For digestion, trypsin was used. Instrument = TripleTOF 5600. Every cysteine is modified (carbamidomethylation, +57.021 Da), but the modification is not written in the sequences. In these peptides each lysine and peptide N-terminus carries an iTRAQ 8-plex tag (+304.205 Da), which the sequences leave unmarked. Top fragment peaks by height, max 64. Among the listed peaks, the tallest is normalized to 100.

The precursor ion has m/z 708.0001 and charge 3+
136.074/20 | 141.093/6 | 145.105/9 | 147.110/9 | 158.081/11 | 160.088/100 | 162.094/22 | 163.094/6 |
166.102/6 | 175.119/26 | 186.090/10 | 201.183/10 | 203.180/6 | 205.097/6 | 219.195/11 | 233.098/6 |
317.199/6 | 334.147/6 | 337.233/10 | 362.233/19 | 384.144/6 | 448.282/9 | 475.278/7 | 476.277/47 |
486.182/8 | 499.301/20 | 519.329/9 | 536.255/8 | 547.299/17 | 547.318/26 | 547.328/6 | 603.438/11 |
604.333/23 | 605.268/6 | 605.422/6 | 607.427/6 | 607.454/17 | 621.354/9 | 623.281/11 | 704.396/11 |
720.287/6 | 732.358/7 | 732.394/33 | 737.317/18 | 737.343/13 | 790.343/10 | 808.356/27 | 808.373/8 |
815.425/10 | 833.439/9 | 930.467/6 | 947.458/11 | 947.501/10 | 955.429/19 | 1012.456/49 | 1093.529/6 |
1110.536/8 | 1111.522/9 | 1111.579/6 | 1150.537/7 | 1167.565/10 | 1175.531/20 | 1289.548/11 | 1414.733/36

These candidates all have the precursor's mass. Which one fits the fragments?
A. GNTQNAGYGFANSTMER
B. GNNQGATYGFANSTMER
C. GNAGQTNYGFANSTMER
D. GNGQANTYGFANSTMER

GNAGQTNYGFANSTMER, option C.

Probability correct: 0.99
Ion assignments: [(136.07, "immonium Y"), (175.12, "y(1)"), (205.10, "int GF"), (362.23, "b(1)"), (448.28, "a(2)"), (476.28, "b(2)"), (519.33, "a(3)"), (536.26, "y(4)"), (547.32, "b(3)"), (604.33, "b(4)"), (605.27, "y(5)-H2O"), (623.28, "y(5)"), (704.40, "a(5)"), (720.29, "y(6)-NH3"), (732.39, "b(5)"), (737.32, "y(6)"), (790.34, "y(7)-H2O"), (808.36, "y(7)"), (815.43, "b(6)-H2O"), (833.44, "b(6)"), (930.47, "b(7)-NH3"), (947.50, "b(7)"), (955.43, "y(8)"), (1012.46, "y(9)"), (1093.53, "b(8)-NH3"), (1110.54, "b(8)"), (1150.54, "b(9)-NH3"), (1167.57, "b(9)"), (1175.53, "y(10)"), (1289.55, "y(11)")]